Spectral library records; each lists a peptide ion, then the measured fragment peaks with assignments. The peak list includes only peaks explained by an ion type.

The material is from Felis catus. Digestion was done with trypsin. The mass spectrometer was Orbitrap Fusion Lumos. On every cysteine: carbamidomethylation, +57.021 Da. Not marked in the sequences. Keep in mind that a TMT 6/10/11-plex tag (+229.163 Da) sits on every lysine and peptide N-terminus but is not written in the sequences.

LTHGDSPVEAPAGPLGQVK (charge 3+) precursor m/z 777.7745
660.424 (100%) y4+
1095.671 (89%) y9+
583.307 (86%) b9++
376.276 (83%) y1+
618.826 (80%) b10++
927.583 (76%) y7+
870.561 (69%) y6+
411.719 (66%) b6-H2O++
420.724 (62%) b6++
753.409 (59%) b5+
460.245 (59%) b7-H2O++
840.440 (58%) b6+
1165.606 (58%) b9+
469.250 (56%) b7++
475.344 (55%) y2+
548.340 (52%) y9++
518.785 (48%) b8++
1236.644 (43%) b10+
998.620 (31%) y8+
230.170 (30%) whole tag
581.361 (28%) b3+
377.208 (28%) b5++
603.402 (26%) y3+
435.784 (23%) y6++
464.295 (23%) y7++
226.119 (23%) int. PAG
1036.563 (23%) b8+
822.431 (19%) b6-H2O+
773.510 (16%) y5+
1008.567 (15%) a8+
444.302 (14%) b2+
1137.608 (14%) a9+
How sure: 99%

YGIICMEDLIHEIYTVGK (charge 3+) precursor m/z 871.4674
1211.564 (100%) b8+
796.477 (65%) y5+
1324.646 (59%) b9+
110.071 (59%) immonium H
433.297 (54%) y2+
633.413 (44%) y4+
909.561 (43%) y6+
676.423 (42%) b4+
1437.734 (41%) b10+
563.339 (36%) b3+
1038.601 (35%) y7+
230.170 (33%) whole tag
532.366 (31%) y3+
836.456 (31%) b5+
852.421 (29%) b12++
787.899 (29%) b11++
267.109 (21%) int. HE
380.192 (19%) int. IHE
1175.666 (18%) y8+
967.493 (18%) b6+
362.182 (13%) int. IHE-H2O
450.255 (12%) b2+
376.276 (12%) y1+
249.099 (10%) int. HE-H2O
1096.535 (10%) b7+
239.114 (9%) int. HE-CO
1020.599 (8%) y7-H2O+
136.075 (8%) immonium Y
536.148 (8%) int. CMED
393.232 (7%) b1+
How sure: 99%

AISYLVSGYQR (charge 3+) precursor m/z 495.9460
610.295 (100%) y5+
664.388 (91%) b4+
777.471 (49%) b5+
501.324 (49%) b3+
709.363 (35%) y6+
136.076 (33%) immonium Y
523.263 (29%) y4+
646.376 (21%) b4-H2O+
175.119 (20%) y1+
636.393 (19%) a4+
230.170 (15%) whole tag
483.313 (14%) b3-H2O+
414.291 (12%) b2+
749.476 (9%) a5+
301.208 (8%) b1+
303.177 (7%) y2+
286.151 (6%) y2-NH3+
466.241 (6%) y3+
How sure: 99%

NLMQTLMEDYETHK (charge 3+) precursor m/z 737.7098
376.276 (100%) y1+
230.170 (57%) whole tag
817.444 (53%) b5+
716.396 (48%) b4+
614.383 (45%) y3+
136.076 (44%) immonium Y
930.528 (43%) b6+
1305.635 (41%) b9+
513.335 (40%) y2+
110.071 (38%) immonium H
588.337 (38%) b3+
457.298 (29%) b2+
257.171 (28%) y2++
743.424 (21%) y4+
1021.519 (21%) y6+
799.434 (20%) b5-H2O+
1150.558 (20%) y7+
906.492 (19%) y5+
104.053 (17%) immonium M
307.694 (16%) y3++
1281.594 (15%) y8+
376.119 (13%) int. MED
1190.612 (12%) b8+
453.750 (11%) y5++
1061.569 (11%) b7+
344.213 (11%) b1+
101.071 (10%) immonium Q
How sure: 99%

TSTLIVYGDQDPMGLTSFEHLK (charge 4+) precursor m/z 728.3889
632.381 (100%) b4+
745.465 (92%) b5+
744.907 (74%) y11++
844.533 (62%) b6+
136.075 (37%) immonium Y
376.275 (31%) y1+
1090.607 (28%) y7+
626.418 (27%) y3+
489.359 (25%) y2+
519.297 (22%) b3+
630.861 (20%) y9++
989.560 (19%) y6+
1260.713 (18%) y9+
755.460 (16%) y4+
696.381 (12%) y10++
286.121 (11%) int. PMG
902.528 (11%) y5+
604.386 (11%) a4+
802.420 (10%) y12++
952.473 (10%) y15++
545.808 (10%) y7++
244.092 (10%) int. DQ
230.169 (7%) whole tag
735.900 (7%) y11-H2O++
717.469 (7%) a5+
1488.804 (7%) y11+
336.118 (7%) int. YGD
1007.598 (7%) b7+
857.938 (6%) y13-NH3++
614.369 (5%) b4-H2O+
816.536 (5%) a6+
201.105 (5%) int. PM-CO
229.100 (4%) int. PM
110.071 (4%) immonium H
399.205 (4%) int. PMGL
416.140 (4%) int. GDQD
How sure: 99%